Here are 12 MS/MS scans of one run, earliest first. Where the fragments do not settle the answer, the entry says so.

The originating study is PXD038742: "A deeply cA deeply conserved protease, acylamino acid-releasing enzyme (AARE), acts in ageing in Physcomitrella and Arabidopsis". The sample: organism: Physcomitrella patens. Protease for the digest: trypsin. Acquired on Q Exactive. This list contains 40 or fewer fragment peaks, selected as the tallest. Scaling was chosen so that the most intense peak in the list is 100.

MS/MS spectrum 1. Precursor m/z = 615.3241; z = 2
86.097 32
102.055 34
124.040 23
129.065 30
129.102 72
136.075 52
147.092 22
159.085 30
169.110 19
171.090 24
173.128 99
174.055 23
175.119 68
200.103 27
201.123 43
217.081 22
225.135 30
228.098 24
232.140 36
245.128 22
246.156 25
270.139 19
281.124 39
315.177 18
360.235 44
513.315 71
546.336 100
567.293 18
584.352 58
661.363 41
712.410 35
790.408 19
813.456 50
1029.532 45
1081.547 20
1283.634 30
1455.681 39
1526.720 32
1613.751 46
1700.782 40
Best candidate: SLSETQAPIGAR
Chance of being right: 90%
Protein match: Rhodanese domain-containing protein (LOC112288082, A0A2K1JYR4); Protein positions: 70-81; Measured neutral mass: 1228.634 Da
Fragment ions: 86.10: L/I immonium; 102.06: E immonium; 173.13: a2; 175.12: y1; 201.12: b2; 246.16: y2; 513.32: y5; 584.35: y6; 712.41: y7; 813.46: y8; 1029.53: y10

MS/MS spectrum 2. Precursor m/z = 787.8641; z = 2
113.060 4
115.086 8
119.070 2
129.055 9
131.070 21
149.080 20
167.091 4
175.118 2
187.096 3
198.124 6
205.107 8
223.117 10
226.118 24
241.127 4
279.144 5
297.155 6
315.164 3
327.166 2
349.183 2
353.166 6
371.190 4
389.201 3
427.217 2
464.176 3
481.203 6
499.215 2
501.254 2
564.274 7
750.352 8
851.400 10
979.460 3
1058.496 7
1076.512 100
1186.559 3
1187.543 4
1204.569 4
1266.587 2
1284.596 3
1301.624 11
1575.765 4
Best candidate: N(deam)GTPQPQTWSQSSR
Chance of being right: 90%
Protein match: Uncharacterized protein (LOC112273014, A0A2K1IVI0); Protein positions: 178-191; Measured neutral mass: 1573.714 Da
Fragment ions: 175.12: y1; 198.12: int PQ-CO; 226.12: int PQ; 327.17: int TPQ; 349.18: y3; 481.20: b5-H2O; 499.22: b5; 564.27: y5; 750.35: y6; 851.40: y7; 979.46: y8; 1058.50: y9-H2O; 1076.51: y9; 1186.56: y10-H2O; 1187.54: y10-NH3; 1204.57: y10; 1284.60: y11-NH3; 1301.62: y11

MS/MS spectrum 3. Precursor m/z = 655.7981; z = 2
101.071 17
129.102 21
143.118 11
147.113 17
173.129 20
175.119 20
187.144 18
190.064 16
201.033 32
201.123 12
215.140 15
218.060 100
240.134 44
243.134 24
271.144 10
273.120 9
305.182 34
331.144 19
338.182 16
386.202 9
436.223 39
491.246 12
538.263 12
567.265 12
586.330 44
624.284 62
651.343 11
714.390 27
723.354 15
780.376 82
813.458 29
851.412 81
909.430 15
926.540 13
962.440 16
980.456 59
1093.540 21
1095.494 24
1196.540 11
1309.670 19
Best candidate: GC(cam)LEAGVGMMGTK
Chance of being right: 99%
Protein match: Large ribosomal subunit protein uL3c (LOC112293294, A0A2K1J6M7); Protein positions: 83-95; Measured neutral mass: 1309.582 Da
Fragment ions: 129.10: y1-H2O; 147.11: y1; 190.06: a2; 215.14: int LE-CO; 218.06: b2; 243.13: int LE; 305.18: y3; 331.14: b3; 436.22: y4; 538.26: y11-H2O^2; 567.27: y5; 624.28: y6; 723.35: y7; 780.38: y8; 851.41: y9; 962.44: y10-H2O; 980.46: y10; 1093.54: y11

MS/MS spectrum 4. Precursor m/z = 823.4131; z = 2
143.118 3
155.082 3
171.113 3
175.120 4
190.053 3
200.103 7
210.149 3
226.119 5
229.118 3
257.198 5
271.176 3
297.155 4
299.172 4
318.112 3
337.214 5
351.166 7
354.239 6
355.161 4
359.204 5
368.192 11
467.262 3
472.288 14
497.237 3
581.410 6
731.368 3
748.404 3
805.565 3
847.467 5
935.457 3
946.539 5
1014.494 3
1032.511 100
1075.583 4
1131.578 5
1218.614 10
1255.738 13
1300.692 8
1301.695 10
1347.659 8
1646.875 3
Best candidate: GAAVESVPGFSGDLPSR
Chance of being right: 99%
Protein match: Carboxypeptidase (LOC112286393, A0A2K1K4G9); Protein positions: 32-48; Measured neutral mass: 1644.812 Da
Fragment ions: 143.12: int AV-CO; 155.08: int PG; 171.11: int AV; 175.12: y1; 200.10: b3; 229.12: int VE; 271.18: a4; 299.17: b4; 359.20: y3; 472.29: y4; 497.24: b6-H2O; 731.37: y7; 935.46: y9; 1014.49: y10-H2O; 1032.51: y10; 1131.58: y11; 1218.61: y12; 1347.66: y13

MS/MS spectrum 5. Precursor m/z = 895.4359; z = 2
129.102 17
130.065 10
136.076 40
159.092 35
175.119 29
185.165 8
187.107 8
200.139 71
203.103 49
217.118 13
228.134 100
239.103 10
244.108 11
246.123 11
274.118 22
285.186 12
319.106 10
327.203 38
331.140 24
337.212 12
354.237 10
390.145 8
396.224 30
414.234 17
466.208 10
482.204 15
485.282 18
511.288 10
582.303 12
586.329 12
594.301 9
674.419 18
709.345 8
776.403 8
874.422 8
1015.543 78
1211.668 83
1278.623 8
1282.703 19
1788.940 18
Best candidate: YN(deam)NDAPVPEDLSVSIR
Chance of being right: 60%
Other possibilities: YNN(deam)DAPVPEDLSVSIR - 15%
Measured neutral mass: 1788.857 Da
Fragment ions (first sequence): 136.08: Y immonium; 175.12: y1; 674.42: y6; 1015.54: y9; 1211.67: y11; 1282.70: y12

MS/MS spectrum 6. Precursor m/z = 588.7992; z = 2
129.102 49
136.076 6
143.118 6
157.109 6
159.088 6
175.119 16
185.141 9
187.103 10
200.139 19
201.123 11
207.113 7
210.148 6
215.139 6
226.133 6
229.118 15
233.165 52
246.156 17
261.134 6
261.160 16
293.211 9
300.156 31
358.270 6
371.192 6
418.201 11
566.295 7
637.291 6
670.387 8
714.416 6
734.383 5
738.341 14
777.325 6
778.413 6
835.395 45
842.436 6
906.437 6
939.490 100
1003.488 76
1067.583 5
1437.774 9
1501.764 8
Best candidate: LDLPTEFDAR
Chance of being right: 99%
Protein match: Peptidase C1A papain C-terminal domain-containing protein (LOC112287856, A9S9A1); Protein positions: 99-108; Measured neutral mass: 1175.584 Da
Fragment ions: 157.11: y1-H2O; 175.12: y1; 201.12: a2; 229.12: b2; 246.16: y2; 418.20: y7^2; 637.29: y5; 738.34: y6; 835.40: y7

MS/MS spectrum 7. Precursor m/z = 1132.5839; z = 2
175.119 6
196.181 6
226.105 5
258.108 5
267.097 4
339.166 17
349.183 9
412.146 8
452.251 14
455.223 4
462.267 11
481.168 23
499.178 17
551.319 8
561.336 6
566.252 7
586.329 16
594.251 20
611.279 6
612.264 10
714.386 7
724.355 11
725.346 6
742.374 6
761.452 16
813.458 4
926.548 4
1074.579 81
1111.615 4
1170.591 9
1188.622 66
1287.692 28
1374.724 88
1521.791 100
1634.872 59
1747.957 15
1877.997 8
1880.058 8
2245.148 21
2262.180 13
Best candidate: QGENSLLFSVNPSESLVLSSR with an M+1 precursor
Chance of being right: 99%
Protein match: Large ribosomal subunit protein uL4c (LOC112285614, A0A2K1K8A5); Protein positions: 214-234; Measured neutral mass: 2263.153 Da (M+1 peak)
Fragment ions: 175.12: y1; 349.18: y3; 412.15: b4-NH3; 462.27: y4; 499.18: b5-NH3; 561.34: y5; 611.28: b6-H2O; 612.26: b6-NH3; 725.35: b7-NH3; 742.37: b7; 761.45: y7; 1074.58: y10; 1188.62: y11; 1287.69: y12; 1374.72: y13; 1521.79: y14; 1634.87: y15; 1747.96: y16

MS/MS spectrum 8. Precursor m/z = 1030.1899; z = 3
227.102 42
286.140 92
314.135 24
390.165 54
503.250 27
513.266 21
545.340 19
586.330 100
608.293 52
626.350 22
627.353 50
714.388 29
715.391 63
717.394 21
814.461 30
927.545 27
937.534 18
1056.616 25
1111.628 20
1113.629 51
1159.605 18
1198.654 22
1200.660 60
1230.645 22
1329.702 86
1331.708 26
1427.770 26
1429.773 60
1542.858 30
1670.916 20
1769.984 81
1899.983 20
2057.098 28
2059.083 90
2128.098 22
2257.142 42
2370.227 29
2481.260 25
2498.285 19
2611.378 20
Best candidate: SPEYLQIELDSLNQNLAKNEAGDVIGTR with an M+1 precursor
Chance of being right: 85%
Measured neutral mass: 3087.548 Da (M+1 peak)
Fragment ions: 286.14: a3; 314.14: b3; 390.17: int PEY; 503.25: int PEYL; 545.34: y5; 717.39: y7; 1159.61: y11; 1230.65: y12; 1899.98: y18; 2128.10: y20; 2257.14: y21; 2370.23: y22; 2481.26: y23-NH3; 2498.29: y23; 2611.38: y24

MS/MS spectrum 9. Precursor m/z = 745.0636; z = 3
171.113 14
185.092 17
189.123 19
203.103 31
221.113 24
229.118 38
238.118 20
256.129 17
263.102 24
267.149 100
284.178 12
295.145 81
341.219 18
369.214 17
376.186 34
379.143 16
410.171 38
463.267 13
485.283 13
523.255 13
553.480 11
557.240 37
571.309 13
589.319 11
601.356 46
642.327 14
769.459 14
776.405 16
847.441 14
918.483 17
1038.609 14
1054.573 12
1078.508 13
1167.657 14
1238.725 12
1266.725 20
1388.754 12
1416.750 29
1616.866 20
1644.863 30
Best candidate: VETGIIRPGMLVC(cam)FAPTGLTT
Chance of being right: 90%
Measured neutral mass: 2232.169 Da
Fragment ions: 203.10: y2-H2O; 221.11: y2; 229.12: b2; 238.12: int PTG-H2O; 256.13: int PTG; 369.21: int PTGL; 379.14: int C(cam)FA; 571.31: y6-H2O; 589.32: y6; 769.46: b7; 1054.57: b10; 1167.66: b11; 1238.73: a12; 1266.73: b12; 1616.87: a15; 1644.86: b15

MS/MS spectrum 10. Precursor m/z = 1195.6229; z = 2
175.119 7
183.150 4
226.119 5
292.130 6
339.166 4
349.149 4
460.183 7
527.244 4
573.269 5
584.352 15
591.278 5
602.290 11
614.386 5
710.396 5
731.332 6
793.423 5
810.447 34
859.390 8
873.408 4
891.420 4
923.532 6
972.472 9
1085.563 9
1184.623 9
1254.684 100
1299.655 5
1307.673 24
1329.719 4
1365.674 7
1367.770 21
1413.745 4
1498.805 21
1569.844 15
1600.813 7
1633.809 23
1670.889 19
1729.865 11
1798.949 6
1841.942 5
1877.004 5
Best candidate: EGYQLQTAMLPSFIPEPLAQR with an M+1 precursor
Chance of being right: 90%
Measured neutral mass: 2389.231 Da (M+1 peak)
Fragment ions: 175.12: y1; 292.13: int YQ; 349.15: int GYQ; 460.18: b4-H2O; 573.27: b5-H2O; 584.35: y5; 591.28: b5; 793.42: y7-NH3; 810.45: y7; 873.41: b8-H2O; 891.42: b8; 923.53: y8; 1254.68: y11; 1367.77: y12; 1498.81: y13; 1569.84: y14; 1670.89: y15; 1798.95: y16

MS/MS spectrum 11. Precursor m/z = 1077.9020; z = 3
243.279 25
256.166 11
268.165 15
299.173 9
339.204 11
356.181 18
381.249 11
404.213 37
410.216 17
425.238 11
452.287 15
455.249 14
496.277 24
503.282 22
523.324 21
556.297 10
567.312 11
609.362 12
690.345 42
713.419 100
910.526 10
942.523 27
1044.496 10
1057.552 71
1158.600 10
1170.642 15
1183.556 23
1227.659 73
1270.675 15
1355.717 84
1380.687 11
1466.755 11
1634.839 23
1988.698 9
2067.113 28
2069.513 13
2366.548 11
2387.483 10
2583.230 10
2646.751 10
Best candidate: AALPVALDLEQQAENALQGAGIDTQPIVDAAK with an M+1 precursor
Chance of being right: 90%
Protein match: Rhodanese domain-containing protein (LOC112280635, A9SZ30); Protein positions: 153-184; Measured neutral mass: 3230.684 Da (M+1 peak)
Fragment ions: 256.17: b3; 268.17: int PVA; 299.17: int NAL; 339.20: int QPI; 381.25: int ALPV; 404.21: y4; 425.24: int PIVD; 452.29: b5; 496.28: int PVALD; 503.28: y5; 523.32: b6; 567.31: int PIVDAA; 609.36: int PVALDL; 713.42: y7; 942.52: y9; 1057.55: y10; 1170.64: y11; 1227.66: y12; 1355.72: y14; 1466.76: y15-NH3; 1634.84: b16

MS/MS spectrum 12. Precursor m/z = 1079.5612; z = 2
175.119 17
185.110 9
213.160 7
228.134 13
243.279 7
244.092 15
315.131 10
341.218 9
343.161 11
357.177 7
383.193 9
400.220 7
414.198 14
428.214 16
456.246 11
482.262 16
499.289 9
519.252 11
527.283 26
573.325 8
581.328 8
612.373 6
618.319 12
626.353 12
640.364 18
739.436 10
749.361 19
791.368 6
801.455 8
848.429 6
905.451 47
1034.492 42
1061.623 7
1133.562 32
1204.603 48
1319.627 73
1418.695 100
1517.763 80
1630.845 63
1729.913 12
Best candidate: LADGAVLVVDAVEGVMVNTER with an M+1 precursor
Chance of being right: 90%
Measured neutral mass: 2157.108 Da (M+1 peak)
Fragment ions: 175.12: y1; 213.16: int VL; 228.13: int GAV; 244.09: int ADG; 315.13: int ADGA; 341.22: int GAVL; 343.16: int DGAV; 357.18: b4; 400.22: a5; 428.21: b5; 499.29: a6; 519.25: y4; 527.28: b6; 612.37: a7; 618.32: y5; 640.36: b7; 739.44: b8; 749.36: y6; 848.43: y7; 905.45: y8; 1034.49: y9; 1133.56: y10; 1204.60: y11; 1319.63: y12; 1418.70: y13; 1517.76: y14; 1630.85: y15; 1729.91: y16